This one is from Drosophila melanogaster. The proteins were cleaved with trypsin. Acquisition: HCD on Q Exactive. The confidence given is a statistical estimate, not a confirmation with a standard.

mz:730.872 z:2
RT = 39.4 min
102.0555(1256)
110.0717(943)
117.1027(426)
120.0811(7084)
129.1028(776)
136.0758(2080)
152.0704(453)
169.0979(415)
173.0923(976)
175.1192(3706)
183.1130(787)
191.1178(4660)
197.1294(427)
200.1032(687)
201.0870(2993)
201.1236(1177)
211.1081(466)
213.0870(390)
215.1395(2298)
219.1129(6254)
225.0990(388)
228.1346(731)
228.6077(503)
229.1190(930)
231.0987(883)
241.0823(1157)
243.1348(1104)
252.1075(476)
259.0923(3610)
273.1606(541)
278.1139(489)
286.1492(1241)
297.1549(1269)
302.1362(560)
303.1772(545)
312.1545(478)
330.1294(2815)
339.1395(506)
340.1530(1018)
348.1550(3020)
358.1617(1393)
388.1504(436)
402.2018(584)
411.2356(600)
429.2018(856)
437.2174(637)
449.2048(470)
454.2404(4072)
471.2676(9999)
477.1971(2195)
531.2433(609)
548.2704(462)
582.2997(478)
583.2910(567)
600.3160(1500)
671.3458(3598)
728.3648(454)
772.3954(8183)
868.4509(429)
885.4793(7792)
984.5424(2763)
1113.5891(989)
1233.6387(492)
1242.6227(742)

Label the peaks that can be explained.
175.12 -> y1; 303.18 -> y2; 471.27 -> y4; 671.35 -> y6; 772.40 -> y7; 885.48 -> y8; 984.54 -> y9; 1113.59 -> y10; 1242.62 -> y11; 219.11 -> b2; 348.16 -> b3; 477.20 -> b4; 286.15 -> y2-NH3; 454.24 -> y4-NH3; 582.30 -> y5-H2O; 868.45 -> y8-NH3; 191.12 -> a2; 449.20 -> a4; 169.10 -> int(PA); 173.09 -> int(TA); 197.13 -> int(IT-H2O); 200.10 -> int(AQ); 201.09 -> int(AE); 201.12 -> int(EV-CO); 211.11 -> int(EV-H2O); 215.14 -> int(IT); 229.12 -> int(EV); 231.10 -> int(EE-CO); 241.08 -> int(EE-H2O); 259.09 -> int(EE); 297.15 -> int(PAQ); 302.14 -> int(TAE); 330.13 -> int(AEE); 340.15 -> int(EEV-H2O); 358.16 -> int(EEV); 102.06 -> imm E; 120.08 -> imm F

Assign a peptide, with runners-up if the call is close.
* FAEEVITAEPAQR	very high, 99%

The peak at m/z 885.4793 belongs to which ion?
For m/z 885.4793, the assignment is y8: the last 8 residues (ITAEPAQR), charge 1+.

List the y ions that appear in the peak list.
y1, y2, y4, y6, y7, y8, y9, y10 and y11.

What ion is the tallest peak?
Assignment for m/z 471.2676: y4, i.e. the last 4 residues (PAQR), charge 1+.